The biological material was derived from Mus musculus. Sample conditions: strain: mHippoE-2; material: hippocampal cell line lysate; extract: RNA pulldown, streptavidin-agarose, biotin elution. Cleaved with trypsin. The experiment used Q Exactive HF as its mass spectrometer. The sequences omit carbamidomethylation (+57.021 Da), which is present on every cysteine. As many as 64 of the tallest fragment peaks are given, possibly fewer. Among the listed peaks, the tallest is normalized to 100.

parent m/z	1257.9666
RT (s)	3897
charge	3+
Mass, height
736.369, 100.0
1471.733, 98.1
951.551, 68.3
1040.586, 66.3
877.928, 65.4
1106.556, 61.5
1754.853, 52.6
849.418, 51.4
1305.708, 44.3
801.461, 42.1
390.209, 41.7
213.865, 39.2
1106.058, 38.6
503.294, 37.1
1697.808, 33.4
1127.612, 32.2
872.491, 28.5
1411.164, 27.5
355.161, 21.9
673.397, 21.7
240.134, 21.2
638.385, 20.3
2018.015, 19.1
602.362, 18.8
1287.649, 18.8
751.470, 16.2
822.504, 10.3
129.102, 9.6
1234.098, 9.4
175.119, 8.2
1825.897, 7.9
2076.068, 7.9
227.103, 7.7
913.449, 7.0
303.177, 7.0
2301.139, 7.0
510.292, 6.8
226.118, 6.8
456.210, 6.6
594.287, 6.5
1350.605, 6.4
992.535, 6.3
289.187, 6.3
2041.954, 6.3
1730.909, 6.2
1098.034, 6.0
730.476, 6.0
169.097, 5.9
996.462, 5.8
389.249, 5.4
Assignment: ALEKPVLAEPQEPAASVDTAGPEPSCSPAAGAAVLSQR
Match probability: 0.99
Other contenders: -
PTMs: only the fixed ones
Chemical formula: C161H263N45O57S
Error: -0.1 ppm
Intensity explained: 84%
Backbone bonds with an ion: 21 of 37
From protein: Zinc finger CCHC domain-containing protein 8 (Zcchc8, Q9CYA6)
Protein positions: 575-612
Protein's organism: Mus musculus
Residues the ladder does not order: A1-V6, P10-E12, P13-V17, D18-T19, P22-E23, P24-S25, P28-A29, G31-A32
Fragment ions:
ion	m/z
internal PA	169.097
y1	175.119
internal PQ	226.118
internal EP	227.103
internal PAA	240.134
y2	303.177
internal EPQ	355.161
y3	390.209
y4	503.294
internal PVLAE	510.292
internal PQEPAA	594.287
y5	602.362
b6	638.385
y6	673.397
y15++	736.369
b7	751.470
y8	801.461
b8	822.504
y17++	849.418
y9	872.491
y18++	877.928
y19++	913.449
b9	951.551
y11	1040.586
y12	1127.612
y26++	1234.098
y13	1287.649
b12	1305.708
y29++	1411.164
y15	1471.733
y17	1697.808
b17	1730.909
y18	1754.853
y19	1825.897
b20	2018.015
y21	2041.954
b23	2301.139